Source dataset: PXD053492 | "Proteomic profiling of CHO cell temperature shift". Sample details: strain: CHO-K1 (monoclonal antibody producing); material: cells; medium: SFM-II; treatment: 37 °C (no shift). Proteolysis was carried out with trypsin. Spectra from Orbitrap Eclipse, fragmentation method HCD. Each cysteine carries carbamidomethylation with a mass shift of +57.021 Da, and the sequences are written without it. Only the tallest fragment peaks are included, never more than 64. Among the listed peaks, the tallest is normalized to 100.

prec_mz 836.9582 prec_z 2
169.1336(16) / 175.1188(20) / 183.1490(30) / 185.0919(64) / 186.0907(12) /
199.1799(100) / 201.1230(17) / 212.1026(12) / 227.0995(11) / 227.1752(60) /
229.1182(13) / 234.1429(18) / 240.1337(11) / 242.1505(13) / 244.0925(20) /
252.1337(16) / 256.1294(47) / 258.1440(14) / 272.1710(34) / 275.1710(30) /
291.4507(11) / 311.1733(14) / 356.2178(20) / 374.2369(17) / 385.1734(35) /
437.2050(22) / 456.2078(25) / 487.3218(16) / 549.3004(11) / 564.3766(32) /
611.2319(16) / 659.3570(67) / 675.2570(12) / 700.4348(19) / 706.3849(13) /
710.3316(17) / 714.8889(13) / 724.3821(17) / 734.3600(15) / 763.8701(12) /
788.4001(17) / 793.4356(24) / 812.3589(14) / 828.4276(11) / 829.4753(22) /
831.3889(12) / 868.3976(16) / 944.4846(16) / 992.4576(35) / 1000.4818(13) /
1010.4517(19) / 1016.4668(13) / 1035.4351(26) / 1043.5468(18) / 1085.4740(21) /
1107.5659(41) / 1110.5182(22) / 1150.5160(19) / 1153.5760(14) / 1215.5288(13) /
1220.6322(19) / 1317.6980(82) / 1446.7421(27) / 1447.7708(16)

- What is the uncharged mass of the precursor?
  With 1.00728 as the proton mass, (m/z − 1.00728) × 2 = 1671.902 Da.

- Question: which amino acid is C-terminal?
  K (lysine).

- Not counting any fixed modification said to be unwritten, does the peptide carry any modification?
  No reportable modification.

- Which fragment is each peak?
  275.1710 is y2, 374.2369 is y3, 487.3218 is y4, 700.4348 is y6, 829.4753 is y7, 1107.5659 is y9, 1317.6980 is y11, 659.3570 is y11(2+), 1446.7421 is y12, 227.1752 is b2, 356.2178 is b3, 258.1440 is y2-NH3, 199.1799 is a2

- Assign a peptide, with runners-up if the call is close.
  LIEPLDYENVLVQK [0.99]

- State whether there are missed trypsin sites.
  Missed cleavages: none.